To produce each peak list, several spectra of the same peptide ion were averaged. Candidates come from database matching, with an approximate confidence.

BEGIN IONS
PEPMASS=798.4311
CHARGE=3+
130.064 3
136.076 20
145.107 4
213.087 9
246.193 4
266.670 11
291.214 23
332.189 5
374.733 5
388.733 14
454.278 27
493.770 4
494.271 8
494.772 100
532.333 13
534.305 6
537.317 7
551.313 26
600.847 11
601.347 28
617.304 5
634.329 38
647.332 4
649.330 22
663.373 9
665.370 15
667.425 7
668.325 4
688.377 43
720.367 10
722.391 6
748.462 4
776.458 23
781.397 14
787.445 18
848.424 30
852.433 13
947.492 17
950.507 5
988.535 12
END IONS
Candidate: [iTRAQ4plex]-K[iTRAQ4plex]DMLPDIVENYVSFYK[iTRAQ4plex] (confidence 99%)
PTMs: an iTRAQ 4-plex tag on the N-terminus, an iTRAQ 4-plex tag on K1 and an iTRAQ 4-plex tag on K16 | Elemental formula: C103[13C]9H173N22[15N]3O30S | Theoretical neutral mass: 2392.2714 Da | Matched intensity: 68% | Backbone bonds with an ion: 13 of 15 | Order not shown by the fragments: K1-D2, P5-D6
Fragment ions:
136.076  imm(Y)
145.107  cleaved tag
213.087  internal PD
266.670  b2++
291.214  y1
332.189  b3++
388.733  b4++
454.278  y2
494.772  b6++
532.333  b2
551.313  b7++
600.847  b8++
601.347  y3
663.373  b3
665.370  b9++
668.325  internal PDIVEN
688.377  y4
722.391  b10++
748.462  a4
776.458  b4
787.445  y5
950.507  y6
988.535  b6

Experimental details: The sample under study is from Plasmodium falciparum. The fragments were produced by HCD.